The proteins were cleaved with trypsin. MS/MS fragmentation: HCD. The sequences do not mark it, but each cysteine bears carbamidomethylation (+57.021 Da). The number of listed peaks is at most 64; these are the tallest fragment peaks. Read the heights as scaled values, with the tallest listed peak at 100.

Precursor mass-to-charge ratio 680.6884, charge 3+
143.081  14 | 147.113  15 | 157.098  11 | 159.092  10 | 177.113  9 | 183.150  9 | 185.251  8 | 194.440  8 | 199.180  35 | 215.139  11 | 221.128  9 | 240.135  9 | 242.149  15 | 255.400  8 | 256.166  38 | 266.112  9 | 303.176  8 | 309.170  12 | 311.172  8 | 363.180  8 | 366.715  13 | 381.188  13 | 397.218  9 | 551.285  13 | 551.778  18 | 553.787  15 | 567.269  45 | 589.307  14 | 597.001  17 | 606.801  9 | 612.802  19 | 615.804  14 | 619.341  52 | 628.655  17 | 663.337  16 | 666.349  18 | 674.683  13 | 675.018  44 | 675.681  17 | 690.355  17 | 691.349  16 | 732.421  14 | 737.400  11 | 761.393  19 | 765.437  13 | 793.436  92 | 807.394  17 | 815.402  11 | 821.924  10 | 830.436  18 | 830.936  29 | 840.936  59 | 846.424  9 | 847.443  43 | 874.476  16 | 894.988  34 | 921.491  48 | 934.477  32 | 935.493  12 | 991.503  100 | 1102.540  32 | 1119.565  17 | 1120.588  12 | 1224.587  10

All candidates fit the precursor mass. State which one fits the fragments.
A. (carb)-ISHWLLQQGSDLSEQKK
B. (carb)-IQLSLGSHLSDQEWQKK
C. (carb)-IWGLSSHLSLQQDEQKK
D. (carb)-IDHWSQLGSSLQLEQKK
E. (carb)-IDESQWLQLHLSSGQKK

(carb)-ISHWLLQQGSDLSEQKK, labeled A.

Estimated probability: 0.99
Peak assignments: 991.503 = y9; 793.436 = b6; 619.341 = y5; 921.491 = b7; 567.269 = b4; 675.018 = parent-NH3+++; 847.443 = y7; 1102.540 = y10-NH3; 934.477 = y8; 830.936 = y14++ 13C; 551.778 = y10-NH3++; 830.436 = y14++; 1119.565 = y10; 628.655 = y16+++; 242.149 = internal LQ; 553.787 = b9++; 147.113 = y1; 615.804 = y11-NH3++; 732.421 = y6; 674.683 = parent-H2O+++; 551.285 = y10-H2O++; 366.715 = y6++; 381.188 = b3; 765.437 = a6; 737.400 = y13++; 157.098 = b1; 159.092 = immonium W; 821.924 = y14-NH3++; 397.218 = b6++; 363.180 = b3-H2O